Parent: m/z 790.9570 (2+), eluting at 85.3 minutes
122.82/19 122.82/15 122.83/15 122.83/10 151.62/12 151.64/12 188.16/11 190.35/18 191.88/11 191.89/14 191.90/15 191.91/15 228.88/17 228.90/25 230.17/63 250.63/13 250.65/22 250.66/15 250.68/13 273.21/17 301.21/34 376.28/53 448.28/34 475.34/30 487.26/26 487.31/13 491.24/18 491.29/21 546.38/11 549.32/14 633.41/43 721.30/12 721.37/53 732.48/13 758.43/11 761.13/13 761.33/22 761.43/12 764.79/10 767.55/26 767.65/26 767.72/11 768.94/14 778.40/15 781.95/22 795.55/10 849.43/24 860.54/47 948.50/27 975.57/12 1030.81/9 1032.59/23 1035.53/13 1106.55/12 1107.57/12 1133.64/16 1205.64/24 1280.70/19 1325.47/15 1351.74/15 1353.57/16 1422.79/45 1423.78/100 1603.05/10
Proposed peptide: [TMT6plex]-AFTGDGAVSAVK[TMT6plex]
Certainty: confident, 99%
PTMs: a TMT 6/10/11-plex tag on the N-terminus and a TMT 6/10/11-plex tag on K12
Calculated mass: 1579.8976 Da
Bond coverage: 11 of 11
Observed mass: 1579.899 Da
Cleavage: one end was not made by the enzyme
Order taken from the database: none
Peak annotations:
- tag ion, 230.17
- a(1), 273.21
- b(1), 301.21
- y(1), 376.28
- b(2), 448.28
- y(2), 475.34
- y(3), 546.38
- b(3), 549.32
- y(4), 633.41
- b(5), 721.37
- y(5), 732.48
- b(6), 778.40
- precursor-H2O 2+, 781.95
- b(7), 849.43
- y(7), 860.54
- b(8), 948.50
- y(8), 975.57
- y(9), 1032.59
- b(9), 1035.53
- y(10), 1133.64
- b(11), 1205.64
- y(11), 1280.70

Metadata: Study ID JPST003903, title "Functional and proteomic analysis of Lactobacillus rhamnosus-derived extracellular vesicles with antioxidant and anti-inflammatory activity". organism=Lacticaseibacillus rhamnosus. Proteolytic enzyme: trypsin. Fragmentation method: HCD.